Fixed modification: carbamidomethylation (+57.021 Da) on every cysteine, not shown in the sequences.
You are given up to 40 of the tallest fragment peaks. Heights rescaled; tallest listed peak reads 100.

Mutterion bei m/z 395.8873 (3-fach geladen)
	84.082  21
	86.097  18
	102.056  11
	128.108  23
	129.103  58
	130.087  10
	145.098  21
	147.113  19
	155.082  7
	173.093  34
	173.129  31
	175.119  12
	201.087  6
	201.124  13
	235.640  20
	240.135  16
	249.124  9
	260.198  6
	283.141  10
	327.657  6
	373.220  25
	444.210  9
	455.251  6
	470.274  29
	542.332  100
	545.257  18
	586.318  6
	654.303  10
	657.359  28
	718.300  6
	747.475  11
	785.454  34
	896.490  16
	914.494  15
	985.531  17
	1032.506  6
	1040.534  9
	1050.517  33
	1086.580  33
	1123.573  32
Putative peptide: VTAEKDPANLK 99%
Mods: none
Elemental formula: C51H88N14O18
Calculated monoisotopic mass: 1184.6401 Da
Mass error: -0.0 ppm
Explained intensity: 65%
Bond coverage: 8 of 10
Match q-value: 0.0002
Measured neutral mass: 1184.640 Da
Residues whose order the peaks leave open: P7-N9
Peak assignments:
* 542.33 = y5
* 129.10 = y1-H2O
* 173.09 = internal TA
* 785.45 = y7
* 1086.58 = y10
* 173.13 = a2
* 657.36 = y6
* 145.10 = internal TA-CO
* 84.08 = imm. K-NH3
* 147.11 = y1
* 86.10 = imm. L/I
* 985.53 = y9
* 896.49 = y8-H2O
* 914.49 = y8
* 201.12 = b2
* 102.06 = imm. E
* 283.14 = internal PAN
* 130.09 = y1-NH3
* 444.21 = internal AEKD
* 155.08 = internal TA-H2O
* 260.20 = y2
* 201.09 = internal AE

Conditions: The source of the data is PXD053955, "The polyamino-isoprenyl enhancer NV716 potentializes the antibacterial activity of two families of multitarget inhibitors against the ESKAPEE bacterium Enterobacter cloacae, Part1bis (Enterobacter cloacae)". The sample was obtained from Enterobacter cloacae. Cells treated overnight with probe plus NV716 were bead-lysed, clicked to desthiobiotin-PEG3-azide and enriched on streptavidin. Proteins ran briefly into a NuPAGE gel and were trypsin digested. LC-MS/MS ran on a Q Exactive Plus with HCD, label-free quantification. Experimental condition: strain: ATCC 23355; material: cell lysate; extract: streptavidin enrichment of click-labelled proteins. enzyme=trypsin. The measurements were made on Q Exactive Plus. Fragment m/z values are singly charged equivalents where a charge could be assigned, and as recorded otherwise.